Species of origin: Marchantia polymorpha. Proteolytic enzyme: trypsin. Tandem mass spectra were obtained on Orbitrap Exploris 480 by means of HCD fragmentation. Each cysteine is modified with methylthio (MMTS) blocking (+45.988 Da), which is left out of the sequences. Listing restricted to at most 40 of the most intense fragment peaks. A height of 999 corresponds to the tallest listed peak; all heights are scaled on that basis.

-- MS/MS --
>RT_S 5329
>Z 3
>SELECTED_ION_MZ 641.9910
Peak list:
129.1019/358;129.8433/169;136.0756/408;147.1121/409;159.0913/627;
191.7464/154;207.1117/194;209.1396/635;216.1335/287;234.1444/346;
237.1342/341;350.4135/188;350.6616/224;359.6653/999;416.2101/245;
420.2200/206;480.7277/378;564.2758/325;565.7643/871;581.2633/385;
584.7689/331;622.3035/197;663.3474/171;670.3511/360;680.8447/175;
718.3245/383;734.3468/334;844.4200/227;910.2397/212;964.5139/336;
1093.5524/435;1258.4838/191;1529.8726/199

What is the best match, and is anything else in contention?
HVNTEHLESTIVSGWSK 0.99

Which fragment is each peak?
359.6653: b6^2
565.7643: b10-H2O^2
209.1396: a2
159.0913: imm. W
1093.5524: y10
147.1121: y1
581.2633: b5
718.3245: b6
480.7277: b8^2
129.1019: y1-H2O
234.1444: y2
237.1342: b2
964.5139: y9
564.2758: y5
216.1335: y2-H2O
416.2101: b7^2
844.4200: y15^2
350.6616: b6-H2O^2
420.2200: y3
622.3035: b11-H2O^2
680.8447: b12^2
663.3474: y6

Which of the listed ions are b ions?
b2, b5, b6, b7, b8 and b12.